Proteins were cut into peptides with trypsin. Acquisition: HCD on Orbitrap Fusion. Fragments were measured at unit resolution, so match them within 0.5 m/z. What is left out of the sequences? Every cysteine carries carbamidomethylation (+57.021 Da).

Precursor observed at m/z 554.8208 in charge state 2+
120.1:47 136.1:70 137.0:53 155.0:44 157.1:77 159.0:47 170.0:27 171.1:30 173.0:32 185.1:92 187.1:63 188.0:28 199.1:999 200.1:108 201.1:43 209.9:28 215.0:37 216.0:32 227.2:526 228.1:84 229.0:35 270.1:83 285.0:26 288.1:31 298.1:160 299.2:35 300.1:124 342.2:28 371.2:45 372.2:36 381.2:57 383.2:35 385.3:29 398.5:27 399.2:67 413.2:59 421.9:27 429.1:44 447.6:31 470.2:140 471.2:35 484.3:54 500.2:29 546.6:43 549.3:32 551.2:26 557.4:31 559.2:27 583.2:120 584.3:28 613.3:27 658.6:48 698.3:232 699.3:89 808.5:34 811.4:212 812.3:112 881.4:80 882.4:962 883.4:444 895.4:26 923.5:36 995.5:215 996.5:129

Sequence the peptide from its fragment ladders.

Neutral mass 1107.627 Da (precursor m/z 554.8208, 2+).

y series (read from the C-terminus; start 19.018, water plus a proton):
y? 155.0: +136.0 = a stretch of undetermined residues
y? 270.1: +115.1 = D
y? 399.2: +129.1 = E
y? 470.2: +71.0 = A
y? 583.2: +113.0 = L/I
y? 698.3: +115.1 = D
y? 811.4: +113.1 = L/I
y? 882.4: +71.0 = A
y? 995.5: +113.1 = L/I
From the last y ion up to MH+: 113.1 = L/I

For the b series, read from the N-terminus and start from a proton (1.007):
b2 227.2: +226.2 = perhaps E + P, or L/I + L/I (order unknown)
b3 298.1: +70.9 = A

These singly charged ions give only part of the sequence: LLALDLAED<gap 136.0>. Mass does not tell L from I, so L stands for either.

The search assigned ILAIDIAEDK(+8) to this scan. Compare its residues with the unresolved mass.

K(+8) weighs 136.109, for the gap of 136.0.
Whole peptide: calculated 1107.627 Da, measured 1107.627.

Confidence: high, 99%
Peak assignments: 155.0 = y1 | 199.1 = a2 | 227.2 = b2 | 270.1 = y2 | 298.1 = b3 | 381.2 = y3-18 | 383.2 = a4 | 399.2 = y3 | 470.2 = y4 | 471.2 = y4 M+1 | 583.2 = y5 | 584.3 = y5 M+1 | 698.3 = y6 | 699.3 = y6 M+1 | 811.4 = y7 | 812.3 = y7 M+1 | 882.4 = y8 | 883.4 = y8 M+1 | 995.5 = y9 | 996.5 = y9 M+1